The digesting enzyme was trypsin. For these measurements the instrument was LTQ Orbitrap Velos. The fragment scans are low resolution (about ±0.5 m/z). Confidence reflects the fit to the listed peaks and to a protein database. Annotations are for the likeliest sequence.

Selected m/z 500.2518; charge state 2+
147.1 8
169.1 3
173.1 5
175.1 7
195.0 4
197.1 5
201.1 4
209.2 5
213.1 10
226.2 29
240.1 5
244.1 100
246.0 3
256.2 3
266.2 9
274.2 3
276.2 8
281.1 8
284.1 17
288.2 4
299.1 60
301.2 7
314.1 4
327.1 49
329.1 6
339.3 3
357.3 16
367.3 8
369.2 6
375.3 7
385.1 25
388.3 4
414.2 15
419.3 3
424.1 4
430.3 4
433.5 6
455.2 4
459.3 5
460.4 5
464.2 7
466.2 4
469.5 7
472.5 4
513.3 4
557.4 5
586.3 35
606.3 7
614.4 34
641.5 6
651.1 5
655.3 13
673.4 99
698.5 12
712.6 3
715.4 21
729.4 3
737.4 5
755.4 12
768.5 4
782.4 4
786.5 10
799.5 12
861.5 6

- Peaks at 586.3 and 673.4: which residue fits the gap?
  The separation is 87.1, consistent with serine (S) at residue mass 87.0.

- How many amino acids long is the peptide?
  8 residues.

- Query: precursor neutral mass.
  From (m/z − 1.00728) × 2 we get 998.489 Da.

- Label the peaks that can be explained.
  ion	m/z
y1 +R	175.1
y2 +T	276.2
y3 +V	375.3
y5 +PN	586.3
y6 +S	673.4
b2 +YY	327.1
b3 +S	414.2
y3-18	357.3
y6-18	655.3
a2	299.1

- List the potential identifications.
  YYSPNVTR (0.99)

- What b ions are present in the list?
  b2 and b3.

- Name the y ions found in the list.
  y1, y2, y3, y5 and y6.

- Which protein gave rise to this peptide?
  Dipeptidyl peptidase 3 (CGC21_9695, A0A3S7WP65), residues 165 to 172; it is shared, with other genes numbering 1.